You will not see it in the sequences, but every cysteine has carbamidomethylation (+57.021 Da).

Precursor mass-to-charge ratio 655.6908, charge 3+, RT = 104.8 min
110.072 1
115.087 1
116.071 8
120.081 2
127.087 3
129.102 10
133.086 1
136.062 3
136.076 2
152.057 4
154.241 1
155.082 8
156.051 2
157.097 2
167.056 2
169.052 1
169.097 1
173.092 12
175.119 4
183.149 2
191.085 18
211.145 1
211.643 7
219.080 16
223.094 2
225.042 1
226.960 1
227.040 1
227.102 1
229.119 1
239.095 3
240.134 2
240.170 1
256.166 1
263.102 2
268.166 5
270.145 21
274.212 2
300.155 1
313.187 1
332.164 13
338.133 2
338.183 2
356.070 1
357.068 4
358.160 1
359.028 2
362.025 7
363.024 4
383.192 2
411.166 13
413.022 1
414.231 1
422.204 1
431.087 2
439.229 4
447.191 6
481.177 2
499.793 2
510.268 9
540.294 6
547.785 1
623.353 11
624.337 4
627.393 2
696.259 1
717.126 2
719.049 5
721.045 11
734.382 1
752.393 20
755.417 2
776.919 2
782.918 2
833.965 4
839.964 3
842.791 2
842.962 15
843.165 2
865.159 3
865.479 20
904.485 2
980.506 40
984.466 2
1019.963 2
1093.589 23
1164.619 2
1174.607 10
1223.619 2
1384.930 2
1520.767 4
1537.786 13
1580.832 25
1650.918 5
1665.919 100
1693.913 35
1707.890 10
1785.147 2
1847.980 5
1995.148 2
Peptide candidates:
#1 ELMSVKLALDIEIATYR, highly likely
Intensity explained: 24% | Cleavages seen: 10 of 16 | Peptide ends: one end was not made by the enzyme | Stretches of unproven order: E1-L7
What each peak is: y(1) (175.12), y(2) (338.18), y(3) (439.23), y(4) (510.27), y(5) (623.35), y(6) (752.39), y(7) (865.48), y(8) (980.51), y(9) (1093.59), y(10) (1164.62), y(3)-17 (422.20), y(6)-18 (734.38), b(14)-17(2+) (755.42), internal ALD (300.16), internal LMS (332.16), internal DIE (358.16), immonium Y (136.08)

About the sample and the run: The sample was obtained from Homo sapiens. Conditions of this sample: material: wound fluid; method: Q Exactive HF-X, label free, data-dependent acquisition. Proteolytic enzyme: trypsin.